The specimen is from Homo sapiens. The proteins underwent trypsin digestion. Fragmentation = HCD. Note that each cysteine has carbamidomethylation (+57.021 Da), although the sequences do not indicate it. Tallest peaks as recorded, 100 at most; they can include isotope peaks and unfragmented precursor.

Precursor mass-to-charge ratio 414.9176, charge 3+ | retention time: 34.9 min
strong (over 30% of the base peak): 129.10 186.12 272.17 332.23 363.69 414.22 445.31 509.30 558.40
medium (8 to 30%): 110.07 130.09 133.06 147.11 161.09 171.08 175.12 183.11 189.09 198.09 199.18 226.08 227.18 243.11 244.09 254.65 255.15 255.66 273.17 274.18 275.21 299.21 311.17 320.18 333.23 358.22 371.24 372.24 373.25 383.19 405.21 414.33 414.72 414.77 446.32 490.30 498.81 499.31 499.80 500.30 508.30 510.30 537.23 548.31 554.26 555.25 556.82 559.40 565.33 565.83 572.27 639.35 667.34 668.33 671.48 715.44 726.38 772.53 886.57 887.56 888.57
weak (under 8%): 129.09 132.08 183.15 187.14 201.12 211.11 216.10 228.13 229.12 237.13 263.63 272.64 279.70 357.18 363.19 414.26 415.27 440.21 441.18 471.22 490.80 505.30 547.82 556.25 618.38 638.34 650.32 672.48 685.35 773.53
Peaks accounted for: 129.10 (y_1-18), 130.09 (y_1-17), 147.11 (y_1), 186.12 (internal GK), 198.09 (internal NT-18), 199.18 (internal LL-28), 211.11 (b_2-17), 216.10 (internal NT), 227.18 (internal LL), 228.13 (b_2), 244.09 (internal NQ(+0.98)), 275.21 (y_2), 279.70 (y_5^2+), 299.21 (internal LGK), 332.23 (y_3), 333.23 (y_3 iso1), 357.18 (b_3), 445.31 (y_4), 446.32 (y_4 iso1), 471.22 (b_4), 499.31 (y_9-18^2+), 554.26 (b_5-18), 556.82 (y_10-17^2+), 558.40 (y_5), 559.40 (y_5 iso1), 565.33 (y_10^2+), 565.83 (y_10^2+ iso1), 572.27 (b_5), 667.34 (b_6-18), 668.33 (b_6-17), 671.48 (y_6), 672.48 (y_6 iso1), 685.35 (b_6), 772.53 (y_7), 773.53 (y_7 iso1), 886.57 (y_8)
Call: LNQ(+0.98)NTLLLGKK
Match confidence: fair, 70%
Not ruled out: LN(+0.98)QNTLLLGKK - speculative, 20%; LNQN(+0.98)TLLLGKK - speculative, 10%
Source protein: Alpha/beta-tubulin-N-acetyltransferase 9 (NAT9, Q9BTE0); Location: 3-13; Measured neutral mass: 1241.731 Da